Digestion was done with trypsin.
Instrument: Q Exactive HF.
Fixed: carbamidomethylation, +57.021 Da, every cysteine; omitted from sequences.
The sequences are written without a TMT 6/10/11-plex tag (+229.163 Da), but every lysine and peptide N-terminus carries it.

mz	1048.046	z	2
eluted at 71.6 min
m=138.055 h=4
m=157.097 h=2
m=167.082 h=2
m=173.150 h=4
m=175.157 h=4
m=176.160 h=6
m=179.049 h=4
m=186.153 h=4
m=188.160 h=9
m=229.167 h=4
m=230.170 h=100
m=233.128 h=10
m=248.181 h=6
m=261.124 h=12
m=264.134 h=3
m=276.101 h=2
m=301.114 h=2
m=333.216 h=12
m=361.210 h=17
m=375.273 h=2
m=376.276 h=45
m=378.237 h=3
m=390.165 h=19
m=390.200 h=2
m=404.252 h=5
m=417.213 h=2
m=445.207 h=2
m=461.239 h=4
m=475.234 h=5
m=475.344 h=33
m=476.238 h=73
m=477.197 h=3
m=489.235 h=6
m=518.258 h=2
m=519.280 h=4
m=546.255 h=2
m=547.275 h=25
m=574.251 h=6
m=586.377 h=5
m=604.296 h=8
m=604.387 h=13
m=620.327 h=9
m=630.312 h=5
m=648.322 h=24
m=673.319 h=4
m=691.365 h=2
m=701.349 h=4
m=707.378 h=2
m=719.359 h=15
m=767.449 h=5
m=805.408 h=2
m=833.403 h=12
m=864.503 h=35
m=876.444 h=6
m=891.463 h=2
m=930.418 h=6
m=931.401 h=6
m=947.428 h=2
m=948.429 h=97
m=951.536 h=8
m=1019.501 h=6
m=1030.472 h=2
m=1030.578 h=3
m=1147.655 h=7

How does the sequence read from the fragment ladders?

Precursor m/z = 1048.046, charge = 2+, neutral mass = 2094.077 Da.

y series, reading in from the C-terminus, initial value water plus a proton (19.018):
y1 376.276: +357.258 = K(+229.16)
y2 475.344: +99.068 = V
y3 604.387: +129.043 = E
y4 767.449: +163.062 = Y
y5 864.503: +97.054 = P
y6 951.536: +87.033 = S
y8 1147.655: +196.119 = tentatively P + V, order unknown
End of the y ladder to MH+: 947.43 = a stretch that the mass alone does not identify

Start at 1.007 (a proton) and follow the b series from the N-terminus:
b1 361.210: +360.203 = M with the terminal +229.16
b2 476.238: +115.028 = D
b3 547.275: +71.037 = A
b4 648.322: +101.047 = T
b5 719.359: +71.037 = A
b6 833.403: +114.044 = N
b7 948.429: +115.026 = D

What the steps support is MDATAND<196.119>SPYEVK; they leave the rest open.

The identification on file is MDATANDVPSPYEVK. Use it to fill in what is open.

196.119: VP, 196.121 by calculation
Its calculated mass is 2094.071 Da, and the precursor gives 2094.077.

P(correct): 99%
Peak identities: 376.276 (y(1)), 475.344 (y(2)), 604.387 (y(3)), 767.449 (y(4)), 864.503 (y(5)), 951.536 (y(6)), 1147.655 (y(8)), 361.210 (b(1)), 476.238 (b(2)), 547.275 (b(3)), 648.322 (b(4)), 719.359 (b(5)), 833.403 (b(6)), 948.429 (b(7)), 586.377 (y(3)-H2O), 1030.578 (y(7)-H2O), 630.312 (b(4)-H2O), 701.349 (b(5)-H2O), 930.418 (b(7)-H2O), 931.401 (b(7)-NH3), 1030.472 (b(8)-NH3), 333.216 (a(1)), 519.280 (a(3)), 620.327 (a(4)), 691.365 (a(5)), 805.408 (a(6)), 233.128 (internal-PY-CO), 261.124 (internal-PY), 301.114 (internal-AND), 390.165 (internal-PYE), 445.207 (internal-PSPY), 477.197 (internal-SPYE), 489.235 (internal-PYEV), 574.251 (internal-PSPYE), 673.319 (internal-PSPYEV), 230.170 (intact tag)